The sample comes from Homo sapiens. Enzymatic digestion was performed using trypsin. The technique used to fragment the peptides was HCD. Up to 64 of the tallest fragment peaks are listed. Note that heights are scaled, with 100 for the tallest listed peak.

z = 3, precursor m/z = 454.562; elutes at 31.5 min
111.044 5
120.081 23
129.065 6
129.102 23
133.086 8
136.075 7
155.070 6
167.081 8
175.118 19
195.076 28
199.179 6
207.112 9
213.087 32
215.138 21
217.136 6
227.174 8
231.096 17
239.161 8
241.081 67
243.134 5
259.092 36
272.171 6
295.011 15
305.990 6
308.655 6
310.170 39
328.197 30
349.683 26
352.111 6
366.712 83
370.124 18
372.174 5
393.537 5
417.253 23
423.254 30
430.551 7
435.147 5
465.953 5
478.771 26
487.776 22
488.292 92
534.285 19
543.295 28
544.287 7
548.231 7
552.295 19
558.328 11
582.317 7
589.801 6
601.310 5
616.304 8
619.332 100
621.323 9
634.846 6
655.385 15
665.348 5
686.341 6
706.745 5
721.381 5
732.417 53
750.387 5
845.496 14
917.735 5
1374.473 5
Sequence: EEEEILMANKR [near certain, 99%]
PTMs: none; Intensity explained: 64%; Organism: Homo sapiens; Order taken from the database: N9-K10
Labelled peaks:
111.044 5 unassigned
120.081 23 unassigned
129.065 6 unassigned
129.102 23 unassigned
133.086 8 unassigned
136.075 7 unassigned
155.070 6 unassigned
167.081 8 unassigned
175.118 19 y1+
195.076 28 unassigned
199.179 6 internal-IL-CO
207.112 9 unassigned
213.087 32 unassigned
215.138 21 internal-EI-CO
217.136 6 unassigned
227.174 8 internal-IL
231.096 17 a2+
239.161 8 unassigned
241.081 67 b2-H2O+
243.134 5 internal-EI
259.092 36 b2+
272.171 6 unassigned
295.011 15 unassigned
305.990 6 unassigned
308.655 6 unassigned
310.170 39 y5++
328.197 30 unassigned
349.683 26 unassigned
352.111 6 unassigned
366.712 83 y6++
370.124 18 b3-H2O+
372.174 5 internal-EEI
393.537 5 unassigned
417.253 23 y3+
423.254 30 y7++
430.551 7 unassigned
435.147 5 unassigned
465.953 5 unassigned
478.771 26 y8-H2O++
487.776 22 y8++
488.292 92 y4+
534.285 19 unassigned
543.295 28 y9-H2O++
544.287 7 unassigned
548.231 7 unassigned
552.295 19 y9++
558.328 11 unassigned
582.317 7 unassigned
589.801 6 unassigned
601.310 5 unassigned
616.304 8 unassigned
619.332 100 y5+
621.323 9 unassigned
634.846 6 unassigned
655.385 15 unassigned
665.348 5 unassigned
686.341 6 unassigned
706.745 5 unassigned
721.381 5 unassigned
732.417 53 y6+
750.387 5 unassigned
845.496 14 y7+
917.735 5 unassigned
1374.473 5 unassigned